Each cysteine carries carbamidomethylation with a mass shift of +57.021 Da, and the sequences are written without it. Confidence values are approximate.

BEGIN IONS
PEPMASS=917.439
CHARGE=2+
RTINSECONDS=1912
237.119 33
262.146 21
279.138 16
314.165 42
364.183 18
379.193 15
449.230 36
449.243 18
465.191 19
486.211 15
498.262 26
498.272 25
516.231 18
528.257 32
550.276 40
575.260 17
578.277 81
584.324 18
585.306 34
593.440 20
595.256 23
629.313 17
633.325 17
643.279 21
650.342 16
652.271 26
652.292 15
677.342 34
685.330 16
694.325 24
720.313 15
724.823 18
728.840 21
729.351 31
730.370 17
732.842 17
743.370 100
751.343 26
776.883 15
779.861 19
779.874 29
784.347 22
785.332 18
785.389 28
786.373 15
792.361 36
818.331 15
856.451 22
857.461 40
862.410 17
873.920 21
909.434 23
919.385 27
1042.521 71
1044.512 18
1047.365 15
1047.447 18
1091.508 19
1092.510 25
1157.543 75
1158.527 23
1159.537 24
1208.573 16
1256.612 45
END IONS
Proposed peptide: TYIAEVDGEISASHVSR, very strong
Elemental formula: C78H124N22O29
Monoisotopic mass: 1832.8905 Da
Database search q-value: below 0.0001
Observed mass: 1832.863 Da
Specificity: one end was not made by the enzyme
Peak annotations:
262.146  y2
498.272  y4
585.306  y5
743.370  y7
856.451  y8
1042.521  y10
1157.543  y11
1256.612  y12
728.840  y14++
785.389  y15++
449.243  b4
578.277  b5
677.342  b6
792.361  b7
1091.508  b10
776.883  y15-NH3++
237.119  a2
314.165  int. IAE
1092.510  b10 iso1

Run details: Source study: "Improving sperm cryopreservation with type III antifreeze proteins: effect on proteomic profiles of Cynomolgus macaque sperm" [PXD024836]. Sample conditions: organism: Macaca fascicularis; material: sperm. The proteins had been digested by trypsin. The mass spectrometer used for acquisition was timsTOF Pro.